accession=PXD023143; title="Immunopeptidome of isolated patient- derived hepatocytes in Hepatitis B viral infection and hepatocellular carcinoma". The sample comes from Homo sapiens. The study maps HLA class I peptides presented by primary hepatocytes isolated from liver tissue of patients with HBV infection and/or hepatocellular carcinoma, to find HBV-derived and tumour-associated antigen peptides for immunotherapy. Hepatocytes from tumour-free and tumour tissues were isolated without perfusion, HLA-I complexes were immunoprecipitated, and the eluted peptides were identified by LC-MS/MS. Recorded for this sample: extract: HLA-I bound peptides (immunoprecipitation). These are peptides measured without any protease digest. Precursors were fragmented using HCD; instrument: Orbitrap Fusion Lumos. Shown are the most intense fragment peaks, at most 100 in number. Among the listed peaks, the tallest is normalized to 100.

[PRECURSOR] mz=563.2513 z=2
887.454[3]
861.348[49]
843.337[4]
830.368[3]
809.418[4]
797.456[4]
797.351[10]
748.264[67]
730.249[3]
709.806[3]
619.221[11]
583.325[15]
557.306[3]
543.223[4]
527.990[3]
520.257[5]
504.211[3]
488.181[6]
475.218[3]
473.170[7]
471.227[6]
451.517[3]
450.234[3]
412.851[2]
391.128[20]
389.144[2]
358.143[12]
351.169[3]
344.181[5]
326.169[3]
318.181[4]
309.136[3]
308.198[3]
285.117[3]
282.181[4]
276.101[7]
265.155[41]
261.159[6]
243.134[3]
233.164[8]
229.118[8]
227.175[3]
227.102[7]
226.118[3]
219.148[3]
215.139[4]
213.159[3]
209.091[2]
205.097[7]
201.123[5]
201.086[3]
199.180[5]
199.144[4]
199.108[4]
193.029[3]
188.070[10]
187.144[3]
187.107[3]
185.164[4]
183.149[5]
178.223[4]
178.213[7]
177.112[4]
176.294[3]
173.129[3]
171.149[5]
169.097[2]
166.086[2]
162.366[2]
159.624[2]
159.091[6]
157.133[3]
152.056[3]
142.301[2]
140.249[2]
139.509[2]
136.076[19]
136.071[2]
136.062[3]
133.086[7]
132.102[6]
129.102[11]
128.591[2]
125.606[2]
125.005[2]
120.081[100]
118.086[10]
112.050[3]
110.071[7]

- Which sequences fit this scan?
  M[Oxidation]QDPMEIFV (99%)

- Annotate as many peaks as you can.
  y1 at 118.086, imm. F at 120.081, int. EI-CO at 215.139, int. IF-CO at 233.164, int. EI at 243.134, int. IF at 261.159, y2 at 265.155, b2 at 276.101, int. PME at 358.143, b3 at 391.128, int. PMEI at 471.227, int. DPME at 473.170, b4 at 488.181, b5 at 619.221, b6-H2O at 730.249, b6 at 748.264, b7-CH4SO at 797.351, b7-H2O at 843.337, b7 at 861.348

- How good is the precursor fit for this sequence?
  Theory gives m/z 563.2514; the error is then -0.2 ppm.

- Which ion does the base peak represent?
  The m/z 120.081 peak is imm. F, meaning the immonium ion of phenylalanine.

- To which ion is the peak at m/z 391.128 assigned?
  The annotation at m/z 391.128 is b3, which stands for the first 3 residues (MQD), charge 1+.

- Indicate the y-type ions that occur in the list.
  y1 and y2.